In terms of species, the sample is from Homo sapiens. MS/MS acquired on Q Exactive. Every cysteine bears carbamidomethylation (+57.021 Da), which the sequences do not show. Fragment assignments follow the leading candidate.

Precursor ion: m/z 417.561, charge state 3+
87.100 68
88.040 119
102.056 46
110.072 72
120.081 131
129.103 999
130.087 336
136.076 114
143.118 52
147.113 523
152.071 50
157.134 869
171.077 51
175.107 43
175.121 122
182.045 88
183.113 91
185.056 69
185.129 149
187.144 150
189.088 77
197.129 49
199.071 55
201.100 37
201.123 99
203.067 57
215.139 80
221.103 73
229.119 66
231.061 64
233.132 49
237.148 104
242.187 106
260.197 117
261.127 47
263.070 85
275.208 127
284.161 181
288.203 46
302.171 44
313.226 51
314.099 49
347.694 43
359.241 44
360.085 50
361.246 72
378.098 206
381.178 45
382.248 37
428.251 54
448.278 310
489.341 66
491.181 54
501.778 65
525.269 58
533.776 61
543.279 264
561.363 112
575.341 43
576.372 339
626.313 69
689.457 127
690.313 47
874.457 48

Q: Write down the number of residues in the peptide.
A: The peptide has 11 residues.

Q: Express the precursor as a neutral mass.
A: 1249.661 Da, which is the difference m/z − 1.00728 multiplied by 3.

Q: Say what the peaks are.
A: [(88.040, "immonium D"), (129.103, "y1-H2O"), (130.087, "y1-NH3"), (147.113, "y1"), (183.113, "b2-NH3"), (242.187, "y2-H2O"), (260.197, "y2"), (284.161, "int. IST-H2O"), (302.171, "int. IST"), (313.226, "b3"), (361.246, "y3"), (378.098, "int. DDM[Oxidation]"), (428.251, "b4"), (448.278, "y4"), (491.181, "int. LDDM[Oxidation]"), (525.269, "b5-H2O"), (543.279, "b5"), (561.363, "y5"), (626.313, "b6-CH4SO"), (690.313, "b6"), (874.457, "y8-CH4SO")]

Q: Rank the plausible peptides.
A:
1. KALDDM[Oxidation]ISTLK (0.99)

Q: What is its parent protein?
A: T-complex protein 1 subunit gamma (CCT3, P49368), residues 128 to 138.

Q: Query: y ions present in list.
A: y1, y2, y3, y4 and y5.

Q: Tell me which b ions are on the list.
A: b3, b4, b5 and b6.

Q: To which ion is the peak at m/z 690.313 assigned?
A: m/z 690.313 is identified as b6, representing the first 6 residues (KALDDM), charge 1+.